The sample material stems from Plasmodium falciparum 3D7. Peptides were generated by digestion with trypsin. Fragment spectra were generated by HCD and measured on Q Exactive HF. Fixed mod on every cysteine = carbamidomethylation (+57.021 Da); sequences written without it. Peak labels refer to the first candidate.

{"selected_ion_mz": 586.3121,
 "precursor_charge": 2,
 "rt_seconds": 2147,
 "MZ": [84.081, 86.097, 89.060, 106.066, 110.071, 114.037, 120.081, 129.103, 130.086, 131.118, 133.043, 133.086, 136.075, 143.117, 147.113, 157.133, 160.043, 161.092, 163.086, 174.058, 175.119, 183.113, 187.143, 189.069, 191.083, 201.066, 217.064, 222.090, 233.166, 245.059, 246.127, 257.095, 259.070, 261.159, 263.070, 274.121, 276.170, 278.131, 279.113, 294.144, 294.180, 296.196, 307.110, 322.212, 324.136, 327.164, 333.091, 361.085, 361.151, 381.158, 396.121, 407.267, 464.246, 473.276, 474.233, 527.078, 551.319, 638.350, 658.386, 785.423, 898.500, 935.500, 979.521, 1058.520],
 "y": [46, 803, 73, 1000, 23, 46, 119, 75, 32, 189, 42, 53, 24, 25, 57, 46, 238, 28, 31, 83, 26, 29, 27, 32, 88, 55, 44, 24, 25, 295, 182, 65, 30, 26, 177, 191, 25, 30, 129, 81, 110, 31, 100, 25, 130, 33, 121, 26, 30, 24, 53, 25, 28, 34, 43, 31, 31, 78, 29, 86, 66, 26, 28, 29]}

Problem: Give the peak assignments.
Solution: 86.10 [L/I immonium], 274.12 [b2], 246.13 [a2], 120.08 [F immonium], 294.18 [y2], 785.42 [y7], 638.35 [y6], 129.10 [y1-H2O], 898.50 [y8], 147.11 [y1], 84.08 [K-NH3 immonium], 133.04 [C(cam) immonium], 130.09 [y1-NH3], 551.32 [y5], 1058.52 [y9], 276.17 [y2-H2O], 407.27 [y3]

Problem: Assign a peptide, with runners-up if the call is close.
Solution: ICLFSGSIFK
Assignment confidence: 99%

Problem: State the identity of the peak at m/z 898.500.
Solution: Assignment for m/z 898.500: y8, i.e. the last 8 residues (LFSGSIFK), charge 1+.

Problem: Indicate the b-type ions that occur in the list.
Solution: b2.